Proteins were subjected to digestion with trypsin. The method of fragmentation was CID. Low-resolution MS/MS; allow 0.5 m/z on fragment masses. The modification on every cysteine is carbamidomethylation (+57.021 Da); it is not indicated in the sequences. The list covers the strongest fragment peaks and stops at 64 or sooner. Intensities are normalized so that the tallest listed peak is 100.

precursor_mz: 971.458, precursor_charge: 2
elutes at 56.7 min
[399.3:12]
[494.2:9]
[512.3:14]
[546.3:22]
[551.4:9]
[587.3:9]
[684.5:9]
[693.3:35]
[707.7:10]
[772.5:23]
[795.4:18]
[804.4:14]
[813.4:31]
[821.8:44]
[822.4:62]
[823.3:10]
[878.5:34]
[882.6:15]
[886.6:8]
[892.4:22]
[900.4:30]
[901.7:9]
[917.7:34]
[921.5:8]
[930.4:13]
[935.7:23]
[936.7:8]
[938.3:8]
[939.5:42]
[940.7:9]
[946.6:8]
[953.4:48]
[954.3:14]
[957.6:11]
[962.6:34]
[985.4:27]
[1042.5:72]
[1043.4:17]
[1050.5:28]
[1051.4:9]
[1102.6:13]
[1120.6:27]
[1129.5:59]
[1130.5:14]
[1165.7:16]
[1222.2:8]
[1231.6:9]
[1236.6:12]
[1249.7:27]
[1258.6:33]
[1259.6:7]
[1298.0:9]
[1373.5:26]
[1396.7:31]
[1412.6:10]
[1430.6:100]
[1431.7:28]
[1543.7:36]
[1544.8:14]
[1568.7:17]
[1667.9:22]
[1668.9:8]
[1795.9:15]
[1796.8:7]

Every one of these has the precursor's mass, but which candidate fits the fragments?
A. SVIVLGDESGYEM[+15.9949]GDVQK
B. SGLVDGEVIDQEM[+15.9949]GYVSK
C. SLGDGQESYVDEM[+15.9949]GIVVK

The peptide is SVIVLGDESGYEM[+15.9949]GDVQK (A). Match counts for b and y ions: 25 for A, 4 for B and 2 for C.

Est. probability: 99%
Marked peaks: 399.3 [b(4)] | 512.3 [b(5)] | 546.3 [y(5)] | 551.4 [b(6)-H2O] | 684.5 [b(7)] | 693.3 [y(6)] | 772.5 [y(14)²⁺] | 795.4 [b(8)-H2O] | 804.4 [y(7)-H2O] | 813.4 [b(8)] | 821.8 [y(15)²⁺] | 822.4 [y(7)] | 823.3 [y(7) 13C] | 878.5 [y(16)²⁺] | 900.4 [b(9)] | 939.5 [b(10)-H2O] | 957.6 [b(10)] | 962.6 [p-H2O²⁺] | 985.4 [y(8)] | 1042.5 [y(9)] | 1043.4 [y(9) 13C] | 1102.6 [b(11)-H2O] | 1120.6 [b(11)] | 1129.5 [y(10)] | 1130.5 [y(10) 13C] | 1231.6 [b(12)-H2O] | 1249.7 [b(12)] | 1258.6 [y(11)] | 1259.6 [y(11) 13C] | 1373.5 [y(12)] | 1396.7 [b(13)] | 1412.6 [y(13)-H2O] | 1430.6 [y(13)] | 1431.7 [y(13) 13C] | 1543.7 [y(14)] | 1544.8 [y(14) 13C] | 1568.7 [b(15)] | 1667.9 [b(16)] | 1668.9 [b(16) 13C] | 1795.9 [b(17)] | 1796.8 [b(17) 13C]